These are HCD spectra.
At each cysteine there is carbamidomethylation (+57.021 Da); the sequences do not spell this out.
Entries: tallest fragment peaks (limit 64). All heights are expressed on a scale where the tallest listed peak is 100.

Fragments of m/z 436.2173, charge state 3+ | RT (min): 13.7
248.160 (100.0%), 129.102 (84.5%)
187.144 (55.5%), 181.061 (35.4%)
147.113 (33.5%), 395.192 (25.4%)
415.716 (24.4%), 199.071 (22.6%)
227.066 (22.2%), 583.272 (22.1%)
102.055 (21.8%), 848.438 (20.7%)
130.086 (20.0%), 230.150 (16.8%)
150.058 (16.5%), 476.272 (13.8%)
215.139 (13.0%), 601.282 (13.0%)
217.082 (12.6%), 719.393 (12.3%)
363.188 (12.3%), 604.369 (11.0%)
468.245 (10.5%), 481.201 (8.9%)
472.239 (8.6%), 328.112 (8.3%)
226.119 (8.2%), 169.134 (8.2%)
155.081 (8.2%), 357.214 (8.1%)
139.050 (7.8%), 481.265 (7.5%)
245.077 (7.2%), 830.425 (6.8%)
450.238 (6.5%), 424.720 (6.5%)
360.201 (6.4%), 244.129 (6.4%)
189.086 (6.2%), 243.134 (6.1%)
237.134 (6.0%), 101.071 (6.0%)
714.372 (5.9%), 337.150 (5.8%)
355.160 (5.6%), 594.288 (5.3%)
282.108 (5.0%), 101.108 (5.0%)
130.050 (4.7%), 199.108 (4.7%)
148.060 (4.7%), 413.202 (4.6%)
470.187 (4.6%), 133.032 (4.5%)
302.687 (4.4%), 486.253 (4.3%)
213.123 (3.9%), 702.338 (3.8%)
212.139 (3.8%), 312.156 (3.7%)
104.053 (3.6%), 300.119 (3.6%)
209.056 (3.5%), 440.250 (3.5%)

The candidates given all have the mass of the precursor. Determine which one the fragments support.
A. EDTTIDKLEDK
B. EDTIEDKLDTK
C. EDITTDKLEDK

Select B (EDTIEDKLDTK). In terms of matched b and y ions, the counts are 3 for A, 12 for B and 4 for C.

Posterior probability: 99%
What each peak is: 101.108 is Imm-K | 102.055 is a1 | 129.102 is y1-18 | 130.086 is y1-17 | 147.113 is y1 | 187.144 is int(TI-28) | 215.139 is int(TI) | 217.082 is a2 | 227.066 is b2-18 | 230.150 is y2-18 | 243.134 is int(IE) | 244.129 is int(DK) | 245.077 is b2 | 248.160 is y2 | 302.687 is y5(2+) | 328.112 is b3-18 | 357.214 is int(DKL) | 360.201 is y6(2+) | 363.188 is y3 | 415.716 is y7-18(2+) | 424.720 is y7(2+) | 472.239 is int(DKLD) | 476.272 is y4 | 481.265 is y8(2+) | 486.253 is int(IEDK) | 604.369 is y5 | 719.393 is y6 | 830.425 is y7-18 | 848.438 is y7